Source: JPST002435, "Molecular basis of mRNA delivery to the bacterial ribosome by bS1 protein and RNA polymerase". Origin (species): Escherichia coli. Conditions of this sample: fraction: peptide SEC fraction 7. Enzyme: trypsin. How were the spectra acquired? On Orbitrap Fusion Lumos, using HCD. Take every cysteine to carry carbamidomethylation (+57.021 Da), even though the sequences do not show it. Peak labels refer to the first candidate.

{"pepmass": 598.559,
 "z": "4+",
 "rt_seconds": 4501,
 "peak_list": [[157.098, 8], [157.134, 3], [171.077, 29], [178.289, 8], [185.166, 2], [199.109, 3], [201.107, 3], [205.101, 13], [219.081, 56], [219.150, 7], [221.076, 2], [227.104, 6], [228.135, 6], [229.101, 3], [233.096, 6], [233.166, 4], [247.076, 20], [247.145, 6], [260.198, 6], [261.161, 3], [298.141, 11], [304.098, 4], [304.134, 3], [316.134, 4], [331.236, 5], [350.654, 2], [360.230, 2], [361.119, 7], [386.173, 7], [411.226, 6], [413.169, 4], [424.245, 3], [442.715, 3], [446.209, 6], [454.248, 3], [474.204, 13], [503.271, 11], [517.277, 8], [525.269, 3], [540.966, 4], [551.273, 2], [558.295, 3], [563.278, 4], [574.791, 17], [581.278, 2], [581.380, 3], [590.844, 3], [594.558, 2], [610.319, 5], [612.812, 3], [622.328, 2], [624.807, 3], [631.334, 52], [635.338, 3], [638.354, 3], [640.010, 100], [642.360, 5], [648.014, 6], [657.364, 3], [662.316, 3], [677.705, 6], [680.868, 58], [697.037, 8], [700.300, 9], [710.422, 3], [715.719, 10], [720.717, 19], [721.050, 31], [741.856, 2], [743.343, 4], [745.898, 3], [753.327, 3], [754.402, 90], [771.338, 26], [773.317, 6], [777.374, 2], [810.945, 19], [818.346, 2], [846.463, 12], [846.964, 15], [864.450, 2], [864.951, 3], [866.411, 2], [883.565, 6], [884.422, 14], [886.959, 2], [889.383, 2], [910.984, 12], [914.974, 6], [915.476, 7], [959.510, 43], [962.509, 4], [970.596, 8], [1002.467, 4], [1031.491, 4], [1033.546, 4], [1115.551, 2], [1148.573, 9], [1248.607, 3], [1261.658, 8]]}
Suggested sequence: no reliable match
Observed mass: 2390.207 Da